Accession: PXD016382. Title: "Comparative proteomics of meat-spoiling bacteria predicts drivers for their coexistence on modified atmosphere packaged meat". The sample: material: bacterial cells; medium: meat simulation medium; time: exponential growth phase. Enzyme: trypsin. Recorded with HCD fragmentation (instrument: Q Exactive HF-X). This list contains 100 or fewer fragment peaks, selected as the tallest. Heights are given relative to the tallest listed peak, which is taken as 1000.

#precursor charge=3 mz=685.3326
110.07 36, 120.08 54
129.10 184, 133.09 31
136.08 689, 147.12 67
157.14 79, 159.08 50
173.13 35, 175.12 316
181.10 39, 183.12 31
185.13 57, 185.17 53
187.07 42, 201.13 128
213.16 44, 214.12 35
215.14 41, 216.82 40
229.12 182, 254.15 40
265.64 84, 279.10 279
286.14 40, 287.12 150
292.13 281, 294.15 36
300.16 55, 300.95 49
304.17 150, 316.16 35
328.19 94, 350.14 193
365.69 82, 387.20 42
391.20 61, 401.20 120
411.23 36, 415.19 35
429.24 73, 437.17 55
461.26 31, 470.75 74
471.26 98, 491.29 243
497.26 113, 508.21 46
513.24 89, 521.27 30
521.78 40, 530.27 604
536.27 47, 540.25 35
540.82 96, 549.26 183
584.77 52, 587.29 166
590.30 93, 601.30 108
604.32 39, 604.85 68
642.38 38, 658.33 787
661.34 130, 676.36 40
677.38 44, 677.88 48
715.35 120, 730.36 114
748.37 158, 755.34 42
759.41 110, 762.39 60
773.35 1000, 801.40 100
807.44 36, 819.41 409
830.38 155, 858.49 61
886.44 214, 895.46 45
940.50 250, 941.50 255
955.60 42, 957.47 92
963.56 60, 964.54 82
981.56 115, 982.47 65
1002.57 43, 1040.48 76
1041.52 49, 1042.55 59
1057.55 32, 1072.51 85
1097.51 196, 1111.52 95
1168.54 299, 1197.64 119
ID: no peptide assigned
Precursor neutral mass: 2052.976 Da